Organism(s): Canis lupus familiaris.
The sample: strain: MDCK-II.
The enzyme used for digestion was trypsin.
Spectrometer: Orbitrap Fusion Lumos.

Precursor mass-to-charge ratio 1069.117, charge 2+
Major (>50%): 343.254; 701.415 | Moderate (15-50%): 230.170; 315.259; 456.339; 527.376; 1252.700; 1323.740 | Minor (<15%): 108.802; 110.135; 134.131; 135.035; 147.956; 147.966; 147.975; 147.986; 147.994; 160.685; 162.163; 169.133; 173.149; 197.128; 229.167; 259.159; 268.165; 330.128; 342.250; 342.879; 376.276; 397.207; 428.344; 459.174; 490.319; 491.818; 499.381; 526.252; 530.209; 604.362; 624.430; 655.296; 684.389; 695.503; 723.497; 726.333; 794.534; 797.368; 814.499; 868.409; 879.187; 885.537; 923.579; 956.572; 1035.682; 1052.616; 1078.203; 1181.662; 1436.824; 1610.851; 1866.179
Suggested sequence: [TMT6plex]-LIAPVAEEEAAIPNNK[TMT6plex] 0.99
Modified residues: a TMT 6/10/11-plex tag on the N-terminus and a TMT 6/10/11-plex tag on K16
Formula: C90[13C]8H163N21[15N]2O29
Share of listed intensity explained: 88%
Backbone bonds with an ion: 15 of 15
Measured neutral mass: 2136.219 Da
Order not fixed by the main ion series: none
Peaks accounted for: {"PV-CO internal": 169.133, "PV internal": 197.128, "tag ion": 230.170, "APV internal": 268.165, "a1": 315.259, "AEE internal": 330.128, "b1": 343.254, "y1": 376.276, "PVAE internal": 397.207, "a2": 428.344, "b2": 456.339, "AEEE internal": 459.174, "y2": 490.319, "a3": 499.381, "PVAEE internal": 526.252, "b3": 527.376, "y3": 604.362, "b4": 624.430, "PVAEEE internal": 655.296, "y4-NH3": 684.389, "a5": 695.503, "y4": 701.415, "b5": 723.497, "b6": 794.534, "y5": 814.499, "y6": 885.537, "b7": 923.579, "y7": 956.572, "b8": 1052.616, "b9": 1181.662, "b10": 1252.700, "b11": 1323.740, "b12": 1436.824, "y13": 1610.851}